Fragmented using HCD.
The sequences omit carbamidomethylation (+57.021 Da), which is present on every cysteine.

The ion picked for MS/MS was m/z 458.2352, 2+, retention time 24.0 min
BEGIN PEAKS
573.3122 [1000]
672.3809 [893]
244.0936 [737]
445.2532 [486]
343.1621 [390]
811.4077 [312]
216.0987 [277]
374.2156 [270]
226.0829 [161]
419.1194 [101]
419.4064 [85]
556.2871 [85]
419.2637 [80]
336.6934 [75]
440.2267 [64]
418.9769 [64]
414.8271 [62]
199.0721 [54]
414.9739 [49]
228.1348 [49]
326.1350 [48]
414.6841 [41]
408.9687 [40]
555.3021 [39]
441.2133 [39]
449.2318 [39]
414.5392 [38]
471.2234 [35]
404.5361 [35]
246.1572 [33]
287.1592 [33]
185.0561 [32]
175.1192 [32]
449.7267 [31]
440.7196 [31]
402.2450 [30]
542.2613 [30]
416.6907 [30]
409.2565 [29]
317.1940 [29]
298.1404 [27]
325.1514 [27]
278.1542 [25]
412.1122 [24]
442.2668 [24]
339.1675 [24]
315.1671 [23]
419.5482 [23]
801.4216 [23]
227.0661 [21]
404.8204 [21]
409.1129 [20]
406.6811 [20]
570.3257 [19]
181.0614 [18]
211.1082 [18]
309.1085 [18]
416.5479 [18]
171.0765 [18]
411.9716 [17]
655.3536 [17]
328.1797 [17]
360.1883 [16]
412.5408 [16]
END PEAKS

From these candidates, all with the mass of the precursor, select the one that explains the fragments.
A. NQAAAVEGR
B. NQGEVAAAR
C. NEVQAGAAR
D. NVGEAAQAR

Select C (NEVQAGAAR).

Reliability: 99%
Fragment matches:
175.1192: y1+
246.1572: y2+
317.1940: y3+
374.2156: y4+
445.2532: y5+
573.3122: y6+
287.1592: y6++
672.3809: y7+
336.6934: y7++
801.4216: y8+
244.0936: b2+
343.1621: b3+
471.2234: b4+
542.2613: b5+
556.2871: y6-NH3+
655.3536: y7-NH3+
328.1797: y7-NH3++
226.0829: b2-H2O+
227.0661: b2-NH3+
325.1514: b3-H2O+
326.1350: b3-NH3+
216.0987: a2+
315.1671: a3+
449.2318: prec-H2O++
449.7267: prec-NH3++
228.1348: internal VQ